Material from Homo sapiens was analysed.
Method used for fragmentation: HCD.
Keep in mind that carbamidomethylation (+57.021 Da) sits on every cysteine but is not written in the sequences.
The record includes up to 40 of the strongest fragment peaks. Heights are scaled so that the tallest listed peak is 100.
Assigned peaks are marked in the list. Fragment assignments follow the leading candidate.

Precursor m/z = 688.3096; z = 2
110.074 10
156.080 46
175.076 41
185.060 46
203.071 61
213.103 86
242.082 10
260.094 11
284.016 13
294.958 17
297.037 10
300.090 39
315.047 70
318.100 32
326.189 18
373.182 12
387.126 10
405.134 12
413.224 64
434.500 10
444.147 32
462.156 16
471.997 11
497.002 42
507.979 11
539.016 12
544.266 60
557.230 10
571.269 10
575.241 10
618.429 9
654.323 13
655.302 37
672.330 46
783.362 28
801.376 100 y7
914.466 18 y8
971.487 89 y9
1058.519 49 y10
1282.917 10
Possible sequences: {"DSDSGLEKM[Oxidation]AIGH": "probable"}
Modifications: oxidation on M9
Formula: C55H90N16O23S
Monoisotopic mass: 1374.6085 Da
Error: -2.8 ppm
Source protein: Myeloid leukemia factor 1 (MLF1, P58340)
Taxon: Homo sapiens
Precursor neutral mass: 1374.605 Da